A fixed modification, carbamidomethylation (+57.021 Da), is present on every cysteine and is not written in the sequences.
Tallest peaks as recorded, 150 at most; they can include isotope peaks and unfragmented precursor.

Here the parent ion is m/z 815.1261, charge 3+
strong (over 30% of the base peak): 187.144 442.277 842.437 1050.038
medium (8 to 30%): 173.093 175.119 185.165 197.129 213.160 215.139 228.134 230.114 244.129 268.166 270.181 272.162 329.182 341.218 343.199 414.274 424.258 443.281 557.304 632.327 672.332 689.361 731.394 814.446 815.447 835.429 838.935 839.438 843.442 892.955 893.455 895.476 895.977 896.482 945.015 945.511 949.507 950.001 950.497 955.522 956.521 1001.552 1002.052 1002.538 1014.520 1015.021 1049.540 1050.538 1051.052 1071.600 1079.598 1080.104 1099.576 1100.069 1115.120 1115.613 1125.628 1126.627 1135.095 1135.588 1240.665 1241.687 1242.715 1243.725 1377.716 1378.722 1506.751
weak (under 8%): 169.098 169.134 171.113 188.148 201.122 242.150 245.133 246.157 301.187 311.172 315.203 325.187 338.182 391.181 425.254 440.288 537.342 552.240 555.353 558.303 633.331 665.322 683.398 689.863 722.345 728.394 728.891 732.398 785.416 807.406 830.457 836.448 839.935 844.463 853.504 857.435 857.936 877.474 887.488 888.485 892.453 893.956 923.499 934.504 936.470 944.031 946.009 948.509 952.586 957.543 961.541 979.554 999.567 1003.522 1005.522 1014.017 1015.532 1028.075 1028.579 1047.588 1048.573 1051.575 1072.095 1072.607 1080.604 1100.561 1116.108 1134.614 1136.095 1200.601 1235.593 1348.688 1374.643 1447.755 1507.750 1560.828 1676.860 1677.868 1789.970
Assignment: LTAGVLVLGLEHDGLLGLDDPVAR, 0.99
Chemical formula: C109H183N29O34
Error: +3.4 ppm
Explained intensity: 55%
Protein's organism: Frankia alni
Observed mass: 2442.356 Da
Order not fixed by the main ion series: L1-T2, V5-L6, G9-L10, G14-L15, P21-V22
Interpreted peaks: 171.113 internal-LG, 173.093 internal-TA, 175.119 y1, 185.165 internal-VL-CO, 187.144 a2, 188.148 a2 isotope, 197.129 b2-H2O, 213.160 internal-VL, 215.139 b2, 228.134 internal-AGV, 230.114 internal-TAG, 246.157 y2, 268.166 b3-H2O, 270.181 internal-GVL, 315.203 a4, 325.187 b4-H2O, 329.182 internal-TAGV, 341.218 internal-AGVL, 343.199 b4, 424.258 b5-H2O, 425.254 y4-NH3, 442.277 y4, 443.281 y4 isotope, 537.342 b6-H2O, 555.353 b6, 557.304 y5, 558.303 y5 isotope, 672.332 y6, 689.361 y13++, 689.863 y13++ isotope, 785.416 y7, 838.935 y16++, 839.438 y16++ isotope, 839.935 y16++ 2nd isotope, 842.437 y8, 843.442 y8 isotope, 895.476 y17++, 895.977 y17++ isotope, 896.482 y17++ 2nd isotope, 944.031 b19++, 945.015 y18++, 945.511 y18++ isotope, 946.009 y18++ 2nd isotope, 955.522 y9, 956.521 y9 isotope, 1001.552 b20++, 1002.052 b20++ isotope, 1051.575 y10-NH3, 1079.598 y21++, 1080.104 y21++ isotope, 1080.604 y21++ 2nd isotope, 1115.120 y22++, 1115.613 y22++ isotope, 1116.108 y22++ 2nd isotope, 1125.628 y11, 1126.627 y11 isotope, 1240.665 y12, 1377.716 y13, 1378.722 y13 isotope, 1506.751 y14, 1507.750 y14 isotope, 1676.860 y16, 1677.868 y16 isotope

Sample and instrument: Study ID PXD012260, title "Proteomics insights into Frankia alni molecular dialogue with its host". In terms of species, the sample is from Frankia alni ACN14a. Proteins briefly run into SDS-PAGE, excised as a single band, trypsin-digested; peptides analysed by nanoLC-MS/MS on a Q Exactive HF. Sample details: strain: ACN14a. Peptides were generated by digestion with trypsin.